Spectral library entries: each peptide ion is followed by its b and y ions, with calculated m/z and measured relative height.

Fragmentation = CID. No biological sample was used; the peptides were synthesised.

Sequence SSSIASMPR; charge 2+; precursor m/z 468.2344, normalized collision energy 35
175.071 11 b2
175.119 11 y1
262.103 6 b3
272.172 28 y2
281.144 1 y5++
375.187 23 b4
381.202 14 y7++
403.212 22 y3
424.718 3 y8++
446.225 31 b5
490.244 61 y4
533.257 8 b6
561.281 100 y5
664.297 10 b7
674.365 16 y6
761.350 20 b8
761.397 20 y7
848.429 1 y8

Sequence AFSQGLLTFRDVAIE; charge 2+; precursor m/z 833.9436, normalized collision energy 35
261.145 6 y2
306.145 1 b3
332.182 4 y3
425.227 1 y7++
431.250 1 y4
434.203 1 b4
491.225 1 b5
532.293 1 y9++
546.277 1 y5
561.309 1 b10++
604.309 3 b6
617.346 1 y11++
618.822 3 b11++
668.356 9 b12++
681.375 9 y12++
702.378 19 y6
703.875 51 b13++
717.393 7 b7
724.891 14 y13++
760.417 100 b14++
798.425 1 y14++
818.441 3 b8
849.446 14 y7
950.494 22 y8
965.509 3 b9
1063.578 15 y9
1121.610 7 b10
1176.662 2 y10
1233.684 5 y11
1236.637 4 b11
1335.706 29 b12
1361.742 1 y12
1406.743 35 b13
1448.774 1 y13
1519.827 1 b14

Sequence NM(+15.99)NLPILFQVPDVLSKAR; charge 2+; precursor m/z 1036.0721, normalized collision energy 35
374.251 1 y3
376.129 6 b3
461.283 11 y4
489.213 14 b4
574.367 9 y5
586.265 1 b5
630.359 1 y11++
673.436 17 y6
686.901 3 y12++
699.349 4 b6
743.443 1 y13++
788.462 4 y7
791.969 30 y14++
812.433 7 b7
848.511 7 y15++
885.515 66 y8
905.533 12 y16++
949.016 4 b17++
959.502 10 b8
979.051 11 y17++
984.584 32 y9
1087.560 8 b9
1112.642 25 y10
1186.629 14 b10
1259.711 40 y11
1283.682 1 b11
1372.795 38 y12
1398.709 6 b12
1485.879 4 y13
1497.777 5 b13
1582.932 100 y14
1610.861 10 b14
1696.016 3 y15
1697.893 1 b15
1810.058 3 y16
1825.988 1 b16
1897.025 5 b17